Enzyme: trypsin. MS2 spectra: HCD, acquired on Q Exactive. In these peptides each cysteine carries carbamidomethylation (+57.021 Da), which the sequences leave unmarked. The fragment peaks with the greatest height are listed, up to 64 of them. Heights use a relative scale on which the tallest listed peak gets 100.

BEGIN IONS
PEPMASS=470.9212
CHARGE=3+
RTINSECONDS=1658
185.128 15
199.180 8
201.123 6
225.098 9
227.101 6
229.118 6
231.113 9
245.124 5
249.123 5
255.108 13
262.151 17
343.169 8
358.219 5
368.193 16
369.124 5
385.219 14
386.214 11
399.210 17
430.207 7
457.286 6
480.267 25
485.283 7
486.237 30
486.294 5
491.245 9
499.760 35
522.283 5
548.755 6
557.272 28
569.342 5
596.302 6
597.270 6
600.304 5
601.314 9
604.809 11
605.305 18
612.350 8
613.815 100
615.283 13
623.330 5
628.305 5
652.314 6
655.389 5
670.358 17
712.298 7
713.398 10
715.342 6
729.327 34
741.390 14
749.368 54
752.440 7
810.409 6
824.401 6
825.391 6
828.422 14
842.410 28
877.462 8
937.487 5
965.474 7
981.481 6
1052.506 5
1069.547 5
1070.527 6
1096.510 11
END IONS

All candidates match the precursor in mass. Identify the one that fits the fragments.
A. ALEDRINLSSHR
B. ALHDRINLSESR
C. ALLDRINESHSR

(C)

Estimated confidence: confident
Peak assignments: 185.128 [b2]; 201.123 [int LD-CO]; 225.098 [int SH]; 229.118 [int LD]; 245.124 [y2-NH3]; 262.151 [y2]; 385.219 [int LDR]; 399.210 [y3]; 486.237 [y4]; 491.245 [y8-NH3 2+]; 499.760 [y8 2+]; 548.755 [y9-NH3 2+]; 557.272 [y9 2+]; 569.342 [b5]; 597.270 [y5-H2O]; 604.809 [y10-H2O 2+]; 605.305 [y10-NH3 2+]; 613.815 [y10 2+]; 615.283 [y5]; 670.358 [y11 2+]; 712.298 [y6-NH3]; 729.327 [y6]; 824.401 [y7-H2O]; 825.391 [y7-NH3]; 842.410 [y7]; 981.481 [y8-NH3]; 1096.510 [y9-NH3]
Probably co-isolated: SVFTVKPGDAPHR, charge 3, m/z 470.92; its peaks: 480.267 [y4]; 652.314 [y6]; 749.368 [y7]; 877.462 [y8]